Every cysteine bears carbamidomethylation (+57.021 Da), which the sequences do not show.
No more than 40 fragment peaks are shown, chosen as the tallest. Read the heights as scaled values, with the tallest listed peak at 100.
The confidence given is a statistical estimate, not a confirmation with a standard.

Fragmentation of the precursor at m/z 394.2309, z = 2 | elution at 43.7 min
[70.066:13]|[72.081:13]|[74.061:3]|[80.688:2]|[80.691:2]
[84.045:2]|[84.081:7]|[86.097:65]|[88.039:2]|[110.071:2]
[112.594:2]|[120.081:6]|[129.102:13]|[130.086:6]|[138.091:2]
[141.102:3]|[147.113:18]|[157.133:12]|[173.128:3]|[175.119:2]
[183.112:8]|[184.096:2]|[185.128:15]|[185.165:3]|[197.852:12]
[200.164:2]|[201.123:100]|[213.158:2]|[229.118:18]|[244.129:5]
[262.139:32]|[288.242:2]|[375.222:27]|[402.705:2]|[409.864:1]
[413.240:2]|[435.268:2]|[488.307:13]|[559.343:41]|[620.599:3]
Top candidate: DLAIIDK
Certainty: almost certain, 98%
Modifications: none; Chemical formula: C35H62N8O12; Theoretical neutral mass: 786.4487 Da
Peak assignments:
ion	m/z
a2	201.123
imm L/I	86.097
y5	559.343
y2	262.139
y3	375.222
y1	147.113
b2	229.118
int LA	185.128
y4	488.307
y1-H2O	129.102
int LA-CO	157.133
imm K-NH3	84.081
y1-NH3	130.086
y2-H2O	244.129
a1	88.039
b4	413.240

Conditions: Sample source (organism): Schistosoma mansoni. The sample: material: esophageal fragment of adult worm; time: adult, 45 days after mouse infection. Peptides were generated by digestion with trypsin. The instrument was Q Exactive HF.